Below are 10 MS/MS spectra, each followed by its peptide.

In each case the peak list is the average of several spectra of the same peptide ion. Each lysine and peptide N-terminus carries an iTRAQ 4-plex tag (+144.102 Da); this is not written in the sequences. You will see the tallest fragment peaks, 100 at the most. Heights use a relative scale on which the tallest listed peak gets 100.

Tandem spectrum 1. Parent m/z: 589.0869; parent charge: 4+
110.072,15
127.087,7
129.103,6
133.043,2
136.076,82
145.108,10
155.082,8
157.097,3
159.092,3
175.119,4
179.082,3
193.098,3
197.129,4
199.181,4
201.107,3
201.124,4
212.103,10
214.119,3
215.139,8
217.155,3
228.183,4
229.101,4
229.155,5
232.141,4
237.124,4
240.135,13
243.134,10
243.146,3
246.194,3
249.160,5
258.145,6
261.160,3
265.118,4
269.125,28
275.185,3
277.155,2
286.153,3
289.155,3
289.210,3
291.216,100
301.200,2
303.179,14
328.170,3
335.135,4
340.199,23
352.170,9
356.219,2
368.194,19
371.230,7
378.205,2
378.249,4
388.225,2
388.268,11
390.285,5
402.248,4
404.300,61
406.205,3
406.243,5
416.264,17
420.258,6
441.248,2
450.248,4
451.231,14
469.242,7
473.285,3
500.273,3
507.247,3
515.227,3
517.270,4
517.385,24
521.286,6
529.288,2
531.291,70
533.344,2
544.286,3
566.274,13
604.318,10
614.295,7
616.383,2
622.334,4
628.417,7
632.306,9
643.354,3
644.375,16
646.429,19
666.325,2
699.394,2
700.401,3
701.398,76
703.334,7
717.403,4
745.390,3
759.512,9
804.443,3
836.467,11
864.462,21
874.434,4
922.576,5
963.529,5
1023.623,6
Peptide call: SAIDIGYVPGGGVTYLEIIK
Match confidence: confident
Other contenders: none
Elemental formula: C104[13C]6H177N23[15N]2O31
Cleavages seen: 15 of 19
Order not fixed by the main ion series: P9-V13
Peaks accounted for: 291.22 is y_1, 136.08 is Y immonium, 701.40 is b_6, 531.29 is b_4, 404.30 is y_2, 269.13 is int. PGGG, 517.39 is y_3, 864.46 is b_7, 646.43 is y_4, 368.19 is int. PGGGV, 416.26 is b_3, 644.38 is b_5, 303.18 is b_2, 240.14 is int. GVT-18, 836.47 is a_7, 388.27 is a_3, 145.11 is cleaved tag, 212.10 is int. PGG, 243.13 is int. LE, 759.51 is y_5, 215.14 is int. LE-28, 155.08 is int. PG, 469.24 is int. PGGGVT, 127.09 is int. PG-28, 628.42 is y_4-18, 1023.62 is y_7, 129.10 is int. GV-28, 258.15 is int. GVT, 963.53 is b_8, 922.58 is y_6, 249.16 is int. YL-28, 232.14 is b_1, 265.12 is int. TY, 197.13 is int. VP, 201.12 is int. VT, 237.12 is int. TY-28, 157.10 is int. GV, 275.19 is a_2, 214.12 is int. GGV, 507.25 is int. TYLE, 356.22 is int. LEI, 616.38 is a_5, 277.16 is int. YL, 378.21 is int. TYL

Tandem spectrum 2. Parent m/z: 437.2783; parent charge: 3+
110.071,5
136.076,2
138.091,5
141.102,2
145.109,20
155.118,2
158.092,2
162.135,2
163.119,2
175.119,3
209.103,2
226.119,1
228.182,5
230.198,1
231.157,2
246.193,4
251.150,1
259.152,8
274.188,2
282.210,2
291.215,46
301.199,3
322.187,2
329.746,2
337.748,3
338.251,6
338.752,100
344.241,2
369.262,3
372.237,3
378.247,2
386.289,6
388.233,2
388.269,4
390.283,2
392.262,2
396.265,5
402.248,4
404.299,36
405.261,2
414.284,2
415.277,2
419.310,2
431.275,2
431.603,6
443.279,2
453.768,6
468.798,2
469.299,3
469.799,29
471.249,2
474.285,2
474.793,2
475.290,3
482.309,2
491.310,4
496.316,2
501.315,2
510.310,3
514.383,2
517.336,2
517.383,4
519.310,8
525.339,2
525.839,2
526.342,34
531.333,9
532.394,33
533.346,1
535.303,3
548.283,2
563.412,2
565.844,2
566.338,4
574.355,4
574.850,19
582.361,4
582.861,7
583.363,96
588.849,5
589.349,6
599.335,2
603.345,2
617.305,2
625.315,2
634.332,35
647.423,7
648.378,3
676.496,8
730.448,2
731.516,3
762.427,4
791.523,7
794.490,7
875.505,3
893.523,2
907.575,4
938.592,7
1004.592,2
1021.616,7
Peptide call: NLFDKLK
Match confidence: confident
Other contenders: none
Elemental formula: C53[13C]9H104N13[15N]3O14
Cleavages seen: 6 of 6
Order not fixed by the main ion series: none
Peaks accounted for: 338.75 is y_3^2, 291.22 is y_1, 404.30 is y_2, 634.33 is b_4, 526.34 is y_6^2, 469.80 is y_5^2, 145.11 is cleaved tag, 676.50 is y_3, 519.31 is b_3, 259.15 is b_1, 938.59 is y_5, 791.52 is y_4, 453.77 is b_5^2, 431.60 is p-17^3, 386.29 is y_2-18, 396.27 is y_4^2, 491.31 is a_3, 372.24 is b_2, 510.31 is b_6^2, 535.30 is int. FDK, 648.38 is int. LFDK, 274.19 is y_1-17, 501.32 is int. DKL, 431.28 is p-18^3, 231.16 is a_1, 388.23 is int. DK, 344.24 is a_2, 617.31 is b_4-17, 517.34 is y_6-18^2

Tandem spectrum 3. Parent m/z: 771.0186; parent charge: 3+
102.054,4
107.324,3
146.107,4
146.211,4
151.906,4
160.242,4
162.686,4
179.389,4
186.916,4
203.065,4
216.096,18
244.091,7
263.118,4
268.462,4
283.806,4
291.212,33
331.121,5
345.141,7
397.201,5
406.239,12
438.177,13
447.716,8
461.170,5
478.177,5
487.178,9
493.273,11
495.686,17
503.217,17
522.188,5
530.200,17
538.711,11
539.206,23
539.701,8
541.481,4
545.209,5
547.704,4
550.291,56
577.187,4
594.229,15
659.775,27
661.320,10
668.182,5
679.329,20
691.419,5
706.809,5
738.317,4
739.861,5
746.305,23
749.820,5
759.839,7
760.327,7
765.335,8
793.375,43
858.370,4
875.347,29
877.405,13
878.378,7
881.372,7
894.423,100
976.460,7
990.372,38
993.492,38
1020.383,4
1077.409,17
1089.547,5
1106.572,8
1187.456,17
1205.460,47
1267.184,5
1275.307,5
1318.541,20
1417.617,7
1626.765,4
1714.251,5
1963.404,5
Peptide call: NDEENEDSQLVTNEGSDK
Match confidence: confident
Other contenders: none
Elemental formula: C86[13C]6H147N25[15N]2O42
Cleavages seen: 14 of 17
Order not fixed by the main ion series: N1-E3, E4-N5
Peaks accounted for: 894.42 is y_7, 550.29 is y_4, 1205.46 is b_9, 793.38 is y_6, 993.49 is y_8, 990.37 is b_7, 291.21 is y_1, 875.35 is b_6, 746.31 is b_5, 679.33 is y_5, 1318.54 is b_10, 216.10 is int. SQ, 1187.46 is b_9-18, 1077.41 is b_8, 503.22 is b_3, 877.41 is y_7-17, 406.24 is y_2, 493.27 is y_3, 765.34 is p-17^3, 447.72 is y_7^2, 1106.57 is y_9, 244.09 is int. EN, 345.14 is int. TNE, 1417.62 is b_11, 976.46 is y_8-17, 1089.55 is y_9-17, 331.12 is int. DSQ, 102.05 is E immonium, 203.07 is int. DS

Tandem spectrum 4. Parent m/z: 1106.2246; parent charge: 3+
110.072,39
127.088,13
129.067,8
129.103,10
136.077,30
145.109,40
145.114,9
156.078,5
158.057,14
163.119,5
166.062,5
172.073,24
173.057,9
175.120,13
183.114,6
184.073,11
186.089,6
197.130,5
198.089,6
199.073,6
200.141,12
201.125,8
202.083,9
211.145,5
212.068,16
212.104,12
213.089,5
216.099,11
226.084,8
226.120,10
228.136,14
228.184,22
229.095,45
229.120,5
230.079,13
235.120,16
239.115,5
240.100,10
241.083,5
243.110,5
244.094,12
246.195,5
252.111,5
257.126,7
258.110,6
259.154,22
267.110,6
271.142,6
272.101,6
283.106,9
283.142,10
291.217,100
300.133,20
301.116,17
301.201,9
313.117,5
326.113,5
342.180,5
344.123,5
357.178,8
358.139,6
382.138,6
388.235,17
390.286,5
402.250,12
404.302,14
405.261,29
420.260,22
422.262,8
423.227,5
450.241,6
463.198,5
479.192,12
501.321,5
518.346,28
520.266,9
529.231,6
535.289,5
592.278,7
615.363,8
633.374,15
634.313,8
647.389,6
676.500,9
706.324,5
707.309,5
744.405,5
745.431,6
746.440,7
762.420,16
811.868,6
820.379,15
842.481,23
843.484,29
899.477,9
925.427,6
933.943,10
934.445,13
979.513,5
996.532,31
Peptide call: NFNNSNGNMDKDINIIDIPHEDLNK
Match confidence: confident
Other contenders: none
Elemental formula: C133[13C]9H226N39[15N]3O47S
Cleavages seen: 12 of 24
Order not fixed by the main ion series: F2-N3, S5-D12, I13-N14, I15-I18
Peaks accounted for: 291.22 is y_1, 145.11 is cleaved tag, 110.07 is H immonium, 996.53 is y_7, 405.26 is y_2, 518.35 is y_3, 259.15 is b_1, 388.24 is y_2-17, 762.42 is y_5, 633.37 is y_4, 820.38 is b_12^2, 934.45 is b_14^2 M+1, 479.19 is int. PHED, 933.94 is b_14^2, 520.27 is b_3, 899.48 is y_6, 634.31 is b_4, 615.36 is y_4-18, 592.28 is int. PHEDL, 925.43 is b_14-17^2, 450.24 is y_6^2, 811.87 is b_12-17^2, 382.14 is int. HED, 744.41 is y_5-18, 463.20 is int. FNNS, 979.51 is y_7-17, 501.32 is y_3-17, 706.32 is int. PHEDLN

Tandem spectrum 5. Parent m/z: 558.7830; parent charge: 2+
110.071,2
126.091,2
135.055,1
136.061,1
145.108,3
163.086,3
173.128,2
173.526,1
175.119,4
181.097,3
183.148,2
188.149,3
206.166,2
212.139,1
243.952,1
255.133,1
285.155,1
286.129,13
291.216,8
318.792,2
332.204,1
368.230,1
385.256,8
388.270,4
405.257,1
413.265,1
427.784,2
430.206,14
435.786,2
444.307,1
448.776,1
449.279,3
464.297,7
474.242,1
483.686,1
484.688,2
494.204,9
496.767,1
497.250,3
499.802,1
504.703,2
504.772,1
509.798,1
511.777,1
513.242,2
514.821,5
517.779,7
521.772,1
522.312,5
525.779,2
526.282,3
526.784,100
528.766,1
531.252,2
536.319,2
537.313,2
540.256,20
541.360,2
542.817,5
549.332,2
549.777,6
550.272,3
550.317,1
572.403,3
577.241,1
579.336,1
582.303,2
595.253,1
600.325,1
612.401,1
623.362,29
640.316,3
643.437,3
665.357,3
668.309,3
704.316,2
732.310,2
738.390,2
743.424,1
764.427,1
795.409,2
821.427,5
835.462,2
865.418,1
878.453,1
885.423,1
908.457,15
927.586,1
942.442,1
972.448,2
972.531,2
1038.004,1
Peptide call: SM(ox)DTHPIR
Match confidence: confident
Other contenders: none
Elemental formula: C43[13C]3H77N14[15N]O15S
Cleavages seen: 6 of 7
Order not fixed by the main ion series: P6-I7
Peaks accounted for: 526.78 is p-64^2, 623.36 is y_5, 430.21 is b_3-64, 494.20 is b_3, 385.26 is y_3, 549.78 is p-18^2, 522.31 is y_4, 821.43 is y_7-64, 175.12 is y_1, 550.27 is p-17^2, 668.31 is b_5-64, 145.11 is cleaved tag, 732.31 is b_5, 738.39 is y_6, 531.25 is b_4-64, 110.07 is H immonium, 704.32 is a_5, 595.25 is b_4, 577.24 is b_4-18, 885.42 is y_7, 368.23 is y_3-17, 942.44 is b_7, 878.45 is b_7-64

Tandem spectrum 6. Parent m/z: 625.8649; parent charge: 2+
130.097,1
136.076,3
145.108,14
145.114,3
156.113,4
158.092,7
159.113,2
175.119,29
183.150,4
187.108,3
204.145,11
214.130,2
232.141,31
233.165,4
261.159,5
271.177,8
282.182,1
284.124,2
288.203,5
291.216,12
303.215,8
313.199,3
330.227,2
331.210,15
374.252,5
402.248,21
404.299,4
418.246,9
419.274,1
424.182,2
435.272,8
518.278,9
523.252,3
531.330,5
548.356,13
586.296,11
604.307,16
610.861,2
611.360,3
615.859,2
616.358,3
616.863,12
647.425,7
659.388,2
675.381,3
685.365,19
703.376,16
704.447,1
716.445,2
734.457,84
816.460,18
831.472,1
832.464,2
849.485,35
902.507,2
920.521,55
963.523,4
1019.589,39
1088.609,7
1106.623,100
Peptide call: SVADSVLFLR
Match confidence: confident
Other contenders: none
Elemental formula: C54[13C]3H95N14[15N]O16
Cleavages seen: 9 of 9
Order not fixed by the main ion series: none
Peaks accounted for: 734.46 is y_6, 920.52 is y_8, 1019.59 is y_9, 849.49 is y_7, 232.14 is b_1, 175.12 is y_1, 402.25 is b_3, 685.37 is b_6-18, 816.46 is b_7, 604.31 is b_5, 703.38 is b_6, 331.21 is b_2, 145.11 is cleaved tag, 548.36 is y_4, 616.86 is p-18^2, 204.15 is a_1, 586.30 is b_5-18, 418.25 is y_3-17, 435.27 is y_3, 271.18 is y_2-17, 303.22 is a_2, 647.43 is y_5, 158.09 is y_1-17, 288.20 is y_2, 531.33 is y_4-17, 261.16 is int. LF, 374.25 is a_3, 233.17 is int. LF-28, 963.52 is b_8, 187.11 is int. SV, 675.38 is a_6, 313.20 is b_2-18, 716.45 is y_6-18, 902.51 is y_8-18, 159.11 is int. SV-28, 832.46 is y_7-17, 831.47 is y_7-18

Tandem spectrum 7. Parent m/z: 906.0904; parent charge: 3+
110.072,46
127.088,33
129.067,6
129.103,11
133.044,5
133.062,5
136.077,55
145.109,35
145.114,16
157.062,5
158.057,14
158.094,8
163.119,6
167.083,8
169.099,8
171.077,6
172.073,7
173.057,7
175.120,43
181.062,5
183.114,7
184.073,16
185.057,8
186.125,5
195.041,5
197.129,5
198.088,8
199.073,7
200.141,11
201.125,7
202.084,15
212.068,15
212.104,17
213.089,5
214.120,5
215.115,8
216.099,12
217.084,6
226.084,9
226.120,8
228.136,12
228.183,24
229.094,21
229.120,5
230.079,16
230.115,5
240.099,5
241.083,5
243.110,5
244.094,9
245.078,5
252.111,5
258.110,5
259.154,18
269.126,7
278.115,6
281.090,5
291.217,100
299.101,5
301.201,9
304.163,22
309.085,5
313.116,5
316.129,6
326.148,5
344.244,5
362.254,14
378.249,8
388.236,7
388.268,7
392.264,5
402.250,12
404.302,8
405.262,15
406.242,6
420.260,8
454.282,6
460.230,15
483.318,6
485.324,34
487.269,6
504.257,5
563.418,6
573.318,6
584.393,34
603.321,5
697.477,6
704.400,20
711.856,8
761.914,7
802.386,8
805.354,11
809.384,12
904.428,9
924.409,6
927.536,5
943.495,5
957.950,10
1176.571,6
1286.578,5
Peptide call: NSNINDEFSETQLRDNVYEER
Match confidence: probable
Other contenders: none
Elemental formula: C110[13C]3H174N33[15N]O44
Cleavages seen: 9 of 20
Order not fixed by the main ion series: S2-N3, N5-D6, E7-E10, T11-R14, N16-E19
Peaks accounted for: 136.08 is Y immonium, 175.12 is y_1, 145.11 is cleaved tag, 304.16 is y_2, 259.15 is b_1, 460.23 is b_3, 809.38 is y_6, 957.95 is y_15^2, 158.09 is y_1-17, 802.39 is b_6, 711.86 is y_11^2, 573.32 is b_4, 924.41 is y_7, 1176.57 is y_9-17

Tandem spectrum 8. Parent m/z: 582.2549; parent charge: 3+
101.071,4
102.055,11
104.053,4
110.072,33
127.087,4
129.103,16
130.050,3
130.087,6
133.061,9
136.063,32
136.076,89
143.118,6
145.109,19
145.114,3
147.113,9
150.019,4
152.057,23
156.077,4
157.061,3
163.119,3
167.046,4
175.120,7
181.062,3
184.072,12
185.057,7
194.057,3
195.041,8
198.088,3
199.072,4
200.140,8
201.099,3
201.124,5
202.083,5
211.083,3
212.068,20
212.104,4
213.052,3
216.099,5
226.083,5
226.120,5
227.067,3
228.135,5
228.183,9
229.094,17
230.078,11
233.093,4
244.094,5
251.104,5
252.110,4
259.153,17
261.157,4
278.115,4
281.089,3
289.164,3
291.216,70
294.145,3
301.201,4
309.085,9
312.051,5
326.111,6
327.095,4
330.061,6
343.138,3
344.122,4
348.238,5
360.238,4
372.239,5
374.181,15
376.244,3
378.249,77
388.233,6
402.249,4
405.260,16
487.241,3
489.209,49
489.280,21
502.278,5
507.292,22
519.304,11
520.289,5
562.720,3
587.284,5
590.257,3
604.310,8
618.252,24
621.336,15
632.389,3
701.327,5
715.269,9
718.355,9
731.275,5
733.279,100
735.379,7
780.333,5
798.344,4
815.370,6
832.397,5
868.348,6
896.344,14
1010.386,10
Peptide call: NDDEDYNNNESK
Match confidence: confident
Other contenders: none
Elemental formula: C64[13C]6H105N19[15N]2O31
Cleavages seen: 11 of 11
Order not fixed by the main ion series: none
Peaks accounted for: 733.28 is b_5, 136.08 is Y immonium, 378.25 is y_2, 291.22 is y_1, 489.21 is b_3, 618.25 is b_4, 507.29 is y_3, 489.28 is y_3-18, 145.11 is cleaved tag, 259.15 is b_1, 229.09 is int. NN, 621.34 is y_4, 374.18 is b_2, 896.34 is b_6, 102.06 is E immonium, 1010.39 is b_7, 718.36 is y_5-17, 715.27 is b_5-18, 604.31 is y_4-17, 735.38 is y_5, 868.35 is a_6, 226.08 is int. NE-18, 832.40 is y_6-17, 244.09 is int. NE, 216.10 is int. NE-28, 278.12 is int. YN, 360.24 is y_2-18, 201.10 is int. NN-28, 590.26 is a_4, 343.14 is int. NNN

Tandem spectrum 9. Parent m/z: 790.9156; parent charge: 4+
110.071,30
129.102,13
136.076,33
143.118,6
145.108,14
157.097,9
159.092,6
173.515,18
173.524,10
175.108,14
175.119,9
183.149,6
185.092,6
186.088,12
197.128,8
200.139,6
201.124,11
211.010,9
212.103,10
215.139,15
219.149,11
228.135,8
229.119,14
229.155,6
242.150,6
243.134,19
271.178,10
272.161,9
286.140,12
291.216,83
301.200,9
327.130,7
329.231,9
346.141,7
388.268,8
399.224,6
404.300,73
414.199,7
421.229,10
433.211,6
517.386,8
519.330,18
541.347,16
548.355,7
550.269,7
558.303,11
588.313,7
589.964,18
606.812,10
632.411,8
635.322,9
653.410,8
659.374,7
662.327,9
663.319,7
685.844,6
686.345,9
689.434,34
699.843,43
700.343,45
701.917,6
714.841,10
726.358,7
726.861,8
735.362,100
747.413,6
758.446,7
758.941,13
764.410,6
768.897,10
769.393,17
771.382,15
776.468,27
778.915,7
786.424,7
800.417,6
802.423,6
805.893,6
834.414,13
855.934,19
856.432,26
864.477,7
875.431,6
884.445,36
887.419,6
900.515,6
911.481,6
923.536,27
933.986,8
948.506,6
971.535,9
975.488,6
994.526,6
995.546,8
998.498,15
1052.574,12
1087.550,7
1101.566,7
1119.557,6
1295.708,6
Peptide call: SISHYHETLGEALQGVELEFSGLDIK
Match confidence: confident
Other contenders: none
Elemental formula: C136[13C]6H222N34[15N]2O45
Cleavages seen: 16 of 25
Order not fixed by the main ion series: S1-T8, L13-Q14, E17-L18
Peaks accounted for: 735.36 is b_12^2, 291.22 is y_1, 404.30 is y_2, 700.34 is b_11^2 M+1, 699.84 is b_11^2, 884.45 is b_15^2, 689.43 is y_5, 136.08 is Y immonium, 110.07 is H immonium, 923.54 is y_7, 776.47 is y_6, 856.43 is b_14^2 M+1, 855.93 is b_14^2, 243.13 is int. EL, 589.96 is b_15^3, 519.33 is y_3, 215.14 is int. TL, 145.11 is cleaved tag, 229.12 is int. VE, 129.10 is int. GV-28, 286.14 is int. GVE, 1052.57 is y_8, 186.09 is int. QG, 201.12 is int. IS, 606.81 is b_9^2, 157.10 is int. GV, 272.16 is int. TLG, 635.32 is b_10^2, 197.13 is int. TL-18, 933.99 is b_16^2, 632.41 is y_4, 726.86 is b_12-18^2 M+1, 550.27 is b_8^2, 726.36 is b_12-18^2, 414.20 is int. QGVE, 242.15 is int. LQ, 1119.56 is b_19^2, 399.22 is int. GVEL, 875.43 is b_15-18^2

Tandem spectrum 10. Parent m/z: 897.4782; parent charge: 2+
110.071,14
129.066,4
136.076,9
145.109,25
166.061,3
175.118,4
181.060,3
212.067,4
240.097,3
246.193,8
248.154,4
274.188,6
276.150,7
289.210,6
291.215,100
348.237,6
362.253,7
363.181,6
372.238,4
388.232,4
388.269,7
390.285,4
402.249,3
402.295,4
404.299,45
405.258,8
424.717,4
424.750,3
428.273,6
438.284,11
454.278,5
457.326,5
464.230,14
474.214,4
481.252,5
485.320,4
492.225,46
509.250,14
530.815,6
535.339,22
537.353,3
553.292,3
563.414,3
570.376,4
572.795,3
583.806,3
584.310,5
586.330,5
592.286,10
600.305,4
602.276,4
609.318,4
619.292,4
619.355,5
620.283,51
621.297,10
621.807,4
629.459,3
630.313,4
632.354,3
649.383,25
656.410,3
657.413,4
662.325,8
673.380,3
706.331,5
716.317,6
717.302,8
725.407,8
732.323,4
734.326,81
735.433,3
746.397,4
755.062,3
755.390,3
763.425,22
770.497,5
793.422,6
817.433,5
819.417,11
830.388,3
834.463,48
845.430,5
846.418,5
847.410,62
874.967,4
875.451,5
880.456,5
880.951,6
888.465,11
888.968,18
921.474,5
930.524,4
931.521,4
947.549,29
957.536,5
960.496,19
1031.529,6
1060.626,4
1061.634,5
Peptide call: MSEQNIIANNMIK
Match confidence: confident
Other contenders: none
Elemental formula: C70[13C]6H132N20[15N]2O23S2
Cleavages seen: 12 of 12
Order not fixed by the main ion series: none
Peaks accounted for: 291.22 is y_1, 734.33 is b_5, 847.41 is b_6, 620.28 is b_4, 834.46 is y_6, 492.23 is b_3, 404.30 is y_2, 947.55 is y_7, 145.11 is cleaved tag, 649.38 is y_4, 535.34 is y_3, 763.43 is y_5, 960.50 is b_7, 888.97 is p-17^2, 464.23 is a_3, 888.47 is p-18^2, 819.42 is a_6, 592.29 is a_4, 621.30 is b_4 M+1, 717.30 is b_5-17, 276.15 is b_1, 1031.53 is b_8, 274.19 is y_1-17, 716.32 is b_5-18, 363.18 is b_2, 530.82 is y_8^2, 1061.63 is y_8 M+1, 706.33 is a_5, 817.43 is y_6-17, 474.21 is b_3-18, 746.40 is y_5-17, 1060.63 is y_8, 931.52 is y_7-17 M+1, 930.52 is y_7-17, 602.28 is b_4-18, 248.15 is a_1, 830.39 is b_6-17, 632.35 is y_4-17

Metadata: This sample is of Plasmodium falciparum origin. Method used for fragmentation: HCD.